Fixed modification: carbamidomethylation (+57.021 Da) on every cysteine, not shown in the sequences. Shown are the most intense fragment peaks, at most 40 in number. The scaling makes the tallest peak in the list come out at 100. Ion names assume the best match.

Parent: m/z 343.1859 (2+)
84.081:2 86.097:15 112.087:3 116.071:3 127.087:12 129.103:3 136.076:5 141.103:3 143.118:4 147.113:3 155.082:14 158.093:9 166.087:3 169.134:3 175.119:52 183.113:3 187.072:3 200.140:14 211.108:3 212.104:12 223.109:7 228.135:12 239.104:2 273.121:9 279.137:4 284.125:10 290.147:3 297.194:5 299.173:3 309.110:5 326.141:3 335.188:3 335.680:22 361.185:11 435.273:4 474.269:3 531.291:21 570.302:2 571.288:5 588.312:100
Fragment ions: 175.119 y1 | 158.093 y1-NH3 | 155.082 b2-H2O | 212.104 b3-H2O | 112.087 imm. R-NH3
Putative IDs:
1. TAGSPPR (40%)
2. PGEGIGR (10%)
3. none of these (50%)
The evidence is split between these peptides.

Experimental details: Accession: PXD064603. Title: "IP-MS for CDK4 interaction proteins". Organism(s): Homo sapiens. The sample: strain: HEK-293T; material: cells; genotype: Flag-CDK4 overexpression; treatment: anti-Flag immunoprecipitation; time: 48 h after transfection; extract: Flag M2-agarose pull-down, SDS-PAGE. The enzyme used for digestion was trypsin. For these measurements the instrument was Orbitrap Fusion Lumos and fragmentation was done by HCD.